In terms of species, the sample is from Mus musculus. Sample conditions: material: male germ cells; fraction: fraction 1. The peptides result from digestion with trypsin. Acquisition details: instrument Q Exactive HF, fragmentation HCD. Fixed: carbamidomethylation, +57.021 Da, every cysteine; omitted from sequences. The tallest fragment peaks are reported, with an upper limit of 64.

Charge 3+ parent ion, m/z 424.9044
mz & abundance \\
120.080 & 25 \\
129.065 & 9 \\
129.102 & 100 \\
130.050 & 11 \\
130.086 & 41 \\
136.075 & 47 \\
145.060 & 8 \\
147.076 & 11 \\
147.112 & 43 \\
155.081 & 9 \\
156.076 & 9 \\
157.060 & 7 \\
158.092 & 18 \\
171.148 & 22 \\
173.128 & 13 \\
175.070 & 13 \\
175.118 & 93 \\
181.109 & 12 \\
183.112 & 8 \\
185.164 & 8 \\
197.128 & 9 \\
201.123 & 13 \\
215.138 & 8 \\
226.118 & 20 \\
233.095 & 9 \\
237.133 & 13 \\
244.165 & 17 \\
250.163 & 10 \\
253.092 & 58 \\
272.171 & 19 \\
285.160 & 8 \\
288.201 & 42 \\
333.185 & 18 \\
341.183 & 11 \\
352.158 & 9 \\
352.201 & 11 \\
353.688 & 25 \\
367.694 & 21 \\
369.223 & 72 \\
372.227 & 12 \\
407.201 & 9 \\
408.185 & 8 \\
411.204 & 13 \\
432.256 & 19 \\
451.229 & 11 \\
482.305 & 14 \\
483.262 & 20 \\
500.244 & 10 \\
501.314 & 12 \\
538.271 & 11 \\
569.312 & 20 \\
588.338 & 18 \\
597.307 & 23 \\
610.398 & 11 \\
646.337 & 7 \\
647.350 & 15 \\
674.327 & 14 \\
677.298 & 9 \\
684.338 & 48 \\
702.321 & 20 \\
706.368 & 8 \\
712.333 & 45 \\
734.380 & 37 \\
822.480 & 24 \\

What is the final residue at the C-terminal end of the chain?
Residue: arginine (R).

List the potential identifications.
VVHDPDKLPPR, 0.99

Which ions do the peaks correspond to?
[(158.09, "y1-NH3"), (171.15, "a2"), (175.12, "y1"), (226.12, "b4(2+)"), (272.17, "y2"), (341.18, "internal PDK"), (352.16, "internal VHD"), (369.22, "y3"), (451.23, "b4"), (482.31, "y4"), (610.40, "y5"), (822.48, "y7")]

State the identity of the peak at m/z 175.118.
The ion at m/z 175.118 is y1, corresponding to the last residue (R), charge 1+.

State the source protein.
Mitochondrial inner membrane protein OXA1L (Oxa1l, Q8BGA9), residues 343 to 353.